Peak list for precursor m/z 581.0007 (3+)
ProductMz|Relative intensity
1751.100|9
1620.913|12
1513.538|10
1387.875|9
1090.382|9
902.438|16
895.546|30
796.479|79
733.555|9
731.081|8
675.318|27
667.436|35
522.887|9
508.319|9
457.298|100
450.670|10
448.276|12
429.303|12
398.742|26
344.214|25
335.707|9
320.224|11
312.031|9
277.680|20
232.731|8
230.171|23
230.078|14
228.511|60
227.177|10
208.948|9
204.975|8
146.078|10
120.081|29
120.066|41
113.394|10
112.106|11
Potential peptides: {"[TMT6plex]-NIPIEVVALINDTT": "fairly confident"}
Modified residues: a TMT 6/10/11-plex tag on the N-terminus
Precursor error: -4.0 ppm
Share of listed intensity explained: 50%
Bond coverage: 6 of 13
Taxon: Saccharomyces cerevisiae
Observed mass: 1739.980 Da
Cleavage: one end was not made by the enzyme
Order not fixed by the main ion series: P3-I4, V7-T13
Interpreted peaks:
120.066	y1
344.214	b1
457.298	b2
667.436	b4
796.479	b5
895.546	b6
429.303	a2
227.177	int. LI
230.078	int. ND
230.171	whole tag

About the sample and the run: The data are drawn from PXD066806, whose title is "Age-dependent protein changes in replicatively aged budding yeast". The sample analysed here came from Saccharomyces cerevisiae. Conditions of this sample: strain: BY4743 (diploid); material: isolated nuclei. Digestion: trypsin. The measurements were made on Q Exactive.